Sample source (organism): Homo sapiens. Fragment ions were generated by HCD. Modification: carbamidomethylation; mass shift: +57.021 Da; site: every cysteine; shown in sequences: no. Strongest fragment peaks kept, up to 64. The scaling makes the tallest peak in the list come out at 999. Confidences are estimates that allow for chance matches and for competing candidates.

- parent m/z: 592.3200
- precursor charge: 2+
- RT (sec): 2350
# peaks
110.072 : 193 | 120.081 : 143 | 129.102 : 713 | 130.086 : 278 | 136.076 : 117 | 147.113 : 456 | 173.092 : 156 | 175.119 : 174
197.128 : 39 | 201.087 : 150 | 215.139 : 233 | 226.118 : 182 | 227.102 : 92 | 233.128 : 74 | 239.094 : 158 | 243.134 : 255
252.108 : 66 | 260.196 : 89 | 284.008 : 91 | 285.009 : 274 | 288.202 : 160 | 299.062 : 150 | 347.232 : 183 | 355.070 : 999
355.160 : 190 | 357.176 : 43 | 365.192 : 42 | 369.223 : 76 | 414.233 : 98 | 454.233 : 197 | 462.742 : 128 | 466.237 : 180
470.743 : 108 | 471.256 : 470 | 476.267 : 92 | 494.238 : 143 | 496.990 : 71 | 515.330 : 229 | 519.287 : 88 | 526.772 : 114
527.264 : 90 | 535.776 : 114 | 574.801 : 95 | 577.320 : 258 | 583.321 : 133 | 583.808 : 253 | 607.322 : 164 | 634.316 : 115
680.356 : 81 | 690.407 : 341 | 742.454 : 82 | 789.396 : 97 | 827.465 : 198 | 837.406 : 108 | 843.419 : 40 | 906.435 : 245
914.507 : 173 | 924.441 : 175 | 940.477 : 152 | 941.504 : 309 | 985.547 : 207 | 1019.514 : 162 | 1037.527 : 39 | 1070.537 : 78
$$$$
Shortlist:
  LENHLTESIK (0.99)
Elemental formula: C51H86N14O18
Theoretical neutral mass: 1182.6245 Da
Precursor mass error: +0.8 ppm
Matched intensity: 57%
Protein match: Ras-related protein Rab-7b (RAB7B, Q96AH8)
Protein positions: 179-188
Stretches of unproven order: none
Assignments: imm H = 110.072 | y1-18 = 129.102 | y1-17 = 130.086 | y1 = 147.113 | a2 = 215.139 | b2 = 243.134 | int(NH) = 252.108 | y2 = 260.196 | y3 = 347.232 | b3 = 357.176 | int(NHL) = 365.192 | y7^2 = 414.233 | y8-17^2 = 462.742 | a4 = 466.237 | y8^2 = 471.256 | y4 = 476.267 | b4 = 494.238 | y9-18^2 = 526.772 | y9-17^2 = 527.264 | y9^2 = 535.776 | y5 = 577.320 | precursor-18^2 = 583.321 | precursor-17^2 = 583.808 | b5 = 607.322 | y6 = 690.407 | y7 = 827.465 | b7 = 837.406 | b8-18 = 906.435 | b8 = 924.441 | y8 = 941.504 | b9-18 = 1019.514 | b9 = 1037.527 | y9 = 1070.537